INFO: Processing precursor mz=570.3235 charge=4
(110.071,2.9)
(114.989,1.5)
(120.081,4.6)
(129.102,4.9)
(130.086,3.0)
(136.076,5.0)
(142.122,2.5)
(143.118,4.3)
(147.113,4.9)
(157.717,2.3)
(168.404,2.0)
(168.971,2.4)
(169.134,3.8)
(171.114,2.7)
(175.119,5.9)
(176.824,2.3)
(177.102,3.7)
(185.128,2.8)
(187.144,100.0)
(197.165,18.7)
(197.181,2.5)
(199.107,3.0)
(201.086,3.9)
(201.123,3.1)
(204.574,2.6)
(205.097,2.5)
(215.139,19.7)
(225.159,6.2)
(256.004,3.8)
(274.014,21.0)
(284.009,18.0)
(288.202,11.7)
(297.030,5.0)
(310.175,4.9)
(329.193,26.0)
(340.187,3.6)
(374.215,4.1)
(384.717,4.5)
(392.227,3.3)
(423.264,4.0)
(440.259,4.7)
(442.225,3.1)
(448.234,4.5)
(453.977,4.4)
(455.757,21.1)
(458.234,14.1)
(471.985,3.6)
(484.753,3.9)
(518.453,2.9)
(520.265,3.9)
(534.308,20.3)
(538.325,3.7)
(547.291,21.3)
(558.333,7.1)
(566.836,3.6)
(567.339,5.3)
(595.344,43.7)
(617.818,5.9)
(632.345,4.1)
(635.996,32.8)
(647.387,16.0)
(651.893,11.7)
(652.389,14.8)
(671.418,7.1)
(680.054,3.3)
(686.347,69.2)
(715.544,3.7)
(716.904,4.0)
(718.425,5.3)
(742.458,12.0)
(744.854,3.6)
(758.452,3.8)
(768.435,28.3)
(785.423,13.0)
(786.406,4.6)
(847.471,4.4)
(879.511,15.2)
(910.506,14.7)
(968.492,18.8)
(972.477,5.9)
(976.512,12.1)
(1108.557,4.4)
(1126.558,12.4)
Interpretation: (+42.01)-LVHAALAEELGGPVHALAIQAR (confidence 99%)
Molecular formula: C102H168N30O29; Theoretical neutral mass: 2277.2593 Da; Error: +2.4 ppm; Explained intensity: 24%; Bonds covered: 15 of 21; From protein: BolA-like protein 1 (BOLA1, Q9Y3E2); Position in protein: 88-109; Stretches of unproven order: L1-H3, P13-V14, A18-I19, Q20-A21
Annotation:
imm H: 110.071
y1: 175.119
y3: 374.215
b3: 392.227
y8(2+): 440.259
b5: 534.308
y10(2+): 538.325
y5: 558.333
y11(2+): 566.836
y12(2+): 595.344
b6: 647.387
y13(2+): 651.893
y13(2+) M+1: 652.389
y6: 671.418
b7: 718.425
y7: 742.458
b8: 847.471
y8: 879.511
b9: 976.512

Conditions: Origin (species): Homo sapiens. The digest was prepared with trypsin. Which fragmentation method? HCD.